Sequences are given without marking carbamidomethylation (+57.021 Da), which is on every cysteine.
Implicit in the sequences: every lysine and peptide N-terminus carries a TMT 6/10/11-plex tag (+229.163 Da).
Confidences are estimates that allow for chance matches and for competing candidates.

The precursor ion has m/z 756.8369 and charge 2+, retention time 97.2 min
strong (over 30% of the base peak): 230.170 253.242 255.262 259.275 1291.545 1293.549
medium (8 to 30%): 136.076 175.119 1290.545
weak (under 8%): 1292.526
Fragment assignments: -
Proposed peptides: no reliable match
Observed mass: 1511.659 Da

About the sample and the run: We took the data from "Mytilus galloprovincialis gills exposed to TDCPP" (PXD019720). Biological source: Mytilus galloprovincialis. Conditions of this sample: run type: fraction series; material: gills; mixed conditions: control, solvent control (acetone) and TDCPP 10 µg/L at 7 and 28 days; extract: high pH reversed-phase peptide fraction; fraction: fraction 5. Digestion: trypsin. Spectrometer: LTQ Orbitrap Elite.